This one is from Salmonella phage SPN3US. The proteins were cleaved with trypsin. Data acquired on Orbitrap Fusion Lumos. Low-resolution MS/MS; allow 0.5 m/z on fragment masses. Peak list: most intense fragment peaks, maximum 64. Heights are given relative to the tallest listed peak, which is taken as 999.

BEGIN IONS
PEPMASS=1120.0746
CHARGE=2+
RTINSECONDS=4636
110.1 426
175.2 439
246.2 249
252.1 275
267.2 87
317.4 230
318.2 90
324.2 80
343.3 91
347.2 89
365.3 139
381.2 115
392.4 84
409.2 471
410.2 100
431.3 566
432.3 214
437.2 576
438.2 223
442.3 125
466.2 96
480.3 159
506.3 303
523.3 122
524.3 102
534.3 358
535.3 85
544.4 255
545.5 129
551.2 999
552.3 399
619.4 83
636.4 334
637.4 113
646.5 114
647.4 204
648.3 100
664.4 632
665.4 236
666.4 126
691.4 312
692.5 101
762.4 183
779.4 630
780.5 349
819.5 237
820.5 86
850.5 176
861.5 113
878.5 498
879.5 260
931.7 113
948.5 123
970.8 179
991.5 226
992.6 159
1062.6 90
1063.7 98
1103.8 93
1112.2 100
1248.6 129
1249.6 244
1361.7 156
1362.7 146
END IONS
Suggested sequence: QTLHALFRDIPAPDAEAM[Oxidation]AR (prob. 0.90)
Theoretical neutral mass: 2238.1215 Da
Precursor mass error: +5.9 ppm
Share of listed intensity explained: 40%
Cleavages seen: 6 of 19
Measured neutral mass: 2238.135 Da
Residues whose order the peaks leave open: Q1-L3, L6-P13, D14-M18
What each peak is: 175.2 y1 | 246.2 y2 | 779.4 y7 | 343.3 b3 | 480.3 b4 | 551.2 b5 | 762.4 y7-17 | 534.3 b5-17 | 647.4 b6-17 | 523.3 a5 | 636.4 a6 | 664.4 b6 or y6 | 110.1 immonium H | 535.3 b5-17 iso1 | 552.3 b5 iso1 | 648.3 b6-17 iso1 | 780.5 y7 iso1